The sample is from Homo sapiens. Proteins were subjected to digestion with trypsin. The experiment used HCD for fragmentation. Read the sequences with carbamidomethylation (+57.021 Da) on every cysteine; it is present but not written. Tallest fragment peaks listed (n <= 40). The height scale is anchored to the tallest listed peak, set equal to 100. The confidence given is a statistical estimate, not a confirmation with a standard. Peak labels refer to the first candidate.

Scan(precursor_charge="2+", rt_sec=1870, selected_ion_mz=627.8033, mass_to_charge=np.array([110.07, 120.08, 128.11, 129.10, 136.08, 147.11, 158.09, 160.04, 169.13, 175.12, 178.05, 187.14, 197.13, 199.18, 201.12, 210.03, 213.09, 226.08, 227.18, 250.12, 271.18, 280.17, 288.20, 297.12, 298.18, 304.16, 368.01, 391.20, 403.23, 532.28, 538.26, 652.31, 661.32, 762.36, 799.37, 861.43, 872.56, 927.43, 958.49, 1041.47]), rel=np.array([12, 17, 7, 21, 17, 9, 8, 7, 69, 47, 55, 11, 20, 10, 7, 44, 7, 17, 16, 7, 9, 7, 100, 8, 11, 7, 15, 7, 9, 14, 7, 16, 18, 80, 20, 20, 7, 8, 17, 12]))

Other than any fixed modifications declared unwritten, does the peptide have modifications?
Yes, the peptide has cyclisation to pyroglutamate on the N-terminus.

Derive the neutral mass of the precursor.
In daltons, 1253.592, from (m/z − 1.00728) × 2.

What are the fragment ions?
y1 at 175.12; y2 at 288.20; y3 at 403.23; y4 at 532.28; y5 at 661.32; y6 at 762.36; y7 at 861.43; y8 at 958.49; b2 at 226.08; b3 at 297.12; y1-NH3 at 158.09; y2-NH3 at 271.18; internal PV-CO at 169.13; internal PV at 197.13; internal VT at 201.12; internal PVT-H2O at 280.17; internal PVT at 298.18

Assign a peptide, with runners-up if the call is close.
(pyro)-QNAPVTEEDLR (very high)

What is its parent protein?
Dynein axonemal heavy chain 12 (DNAH12, Q6ZR08), residues 2170 to 2180.

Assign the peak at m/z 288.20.
The identity of the m/z 288.20 peak is y2: the last 2 residues (LR), charge 1+.

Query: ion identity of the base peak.
The identity of the m/z 288.20 peak is y2: the last 2 residues (LR), charge 1+.